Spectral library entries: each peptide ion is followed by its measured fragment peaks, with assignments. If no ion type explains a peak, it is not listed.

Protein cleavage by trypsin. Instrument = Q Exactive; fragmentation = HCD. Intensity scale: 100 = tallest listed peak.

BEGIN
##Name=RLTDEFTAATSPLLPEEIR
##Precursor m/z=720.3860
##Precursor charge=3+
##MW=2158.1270
#mass/charge | Int. | Ion
966.557 | 100.0 | y8
643.338 | 76.8 | y5
934.458 | 27.5 | b8
458.727 | 26.5 | b8-H2O^2+
1053.596 | 26.4 | y9
1005.498 | 22.2 | b9
1193.577 | 21.4 | b11
756.421 | 20.9 | y6
483.783 | 18.7 | y8^2+
863.421 | 17.9 | b7
544.770 | 17.8 | b10-H2O^2+
588.288 | 16.7 | b11-H2O^2+
175.118 | 16.5 | y1
1154.641 | 13.3 | y10
288.201 | 13.3 | y2
869.515 | 12.5 | y7
762.378 | 10.7 | b6
1088.533 | 10.1 | b10-H2O
486.266 | 9.8 | b4
936.464 | 9.5 | b17^2+
END
Match confidence: 0.90

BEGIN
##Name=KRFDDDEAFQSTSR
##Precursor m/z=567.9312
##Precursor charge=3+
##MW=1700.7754
#mass/charge | Int. | Ion
120.080 | 100.0 | Imm-F
578.285 | 99.7 | y5
450.229 | 94.9 | y4
725.352 | 62.7 | y6
175.118 | 51.3 | y1
561.260 | 39.1 | y5-NH3
977.420 | 36.4 | b8
489.218 | 28.8 | b8^2+
389.178 | 28.5 | b6^2+
906.388 | 27.4 | b7
796.388 | 24.4 | y7
777.342 | 23.8 | b6
453.701 | 15.8 | b7^2+
1124.493 | 14.6 | b9
363.197 | 13.8 | y3
480.218 | 12.7 | b8-H2O^2+
158.092 | 11.8 | y1-NH3
262.149 | 10.8 | y2
759.337 | 7.6 | b6-H2O
END
Match confidence: 0.99

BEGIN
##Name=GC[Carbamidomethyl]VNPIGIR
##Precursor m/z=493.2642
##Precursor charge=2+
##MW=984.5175
#mass/charge | Int. | Ion
72.081 | 100.0 | Imm-V
86.097 | 29.4 | Imm-L/I
70.066 | 14.3 | Imm-P
669.395 | 13.9 | y6
175.118 | 7.0 | y1
218.059 | 6.1 | b2
555.361 | 5.3 | y5
768.465 | 3.8 | y7
END
Match confidence: 0.90

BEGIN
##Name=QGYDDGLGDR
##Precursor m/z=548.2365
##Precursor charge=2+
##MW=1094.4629
#mass/charge | Int. | Ion
539.230 | 100.0 | p-H2O^2+
86.097 | 81.0 | Imm-L/I
136.075 | 76.2 | Imm-Y
175.118 | 73.6 | y1
347.166 | 46.9 | y3
517.274 | 38.2 | y5
632.300 | 28.2 | y6
747.324 | 25.5 | y7
101.071 | 23.5 | a1
84.045 | 21.0 | Imm-Q-NH3
365.158 | 18.3 | y7-H2O^2+
186.087 | 13.1 | b2
460.248 | 13.0 | y4
910.375 | 11.4 | y8
158.092 | 11.0 | a2
168.076 | 10.2 | b2-H2O
561.188 | 10.1 | b5-H2O
332.122 | 9.8 | b3-NH3
END
Match confidence: 0.99

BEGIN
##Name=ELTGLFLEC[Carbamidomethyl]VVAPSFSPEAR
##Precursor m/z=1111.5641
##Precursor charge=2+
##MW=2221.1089
#mass/charge | Int. | Ion
890.433 | 100.0 | y8
961.470 | 61.6 | y9
1060.538 | 38.5 | y10
1448.678 | 28.3 | y13
1319.636 | 26.5 | y12
1561.762 | 21.0 | y14
1708.831 | 17.4 | y15
643.343 | 16.6 | b6-H2O
661.353 | 13.4 | b6
1159.606 | 12.4 | y11
472.250 | 11.6 | y4
559.282 | 11.5 | y5
496.275 | 10.2 | b5-H2O
514.287 | 9.2 | b5
756.426 | 8.4 | b7-H2O
383.190 | 7.9 | b4-H2O
774.438 | 7.7 | b7
903.478 | 6.7 | b8
401.202 | 6.2 | b4
486.293 | 5.8 | a5
885.469 | 5.7 | b8-H2O
1162.576 | 5.7 | b10
1063.508 | 4.8 | b9
1261.642 | 4.7 | b11
246.155 | 4.7 | y2
633.359 | 4.4 | a6
1332.677 | 4.0 | b12
793.380 | 3.7 | y7
272.159 | 3.6 | int(LTG)
390.200 | 3.3 | int(FLE)
243.132 | 2.8 | b2
1144.573 | 2.6 | b10-H2O
706.346 | 2.6 | y6
419.229 | 2.2 | int(TGLF)
1430.672 | 2.2 | y13-H2O
1045.499 | 2.2 | b9-H2O
1243.633 | 2.1 | b11-H2O
875.486 | 2.0 | a8
1314.672 | 1.9 | b12-H2O
END
Match confidence: 0.99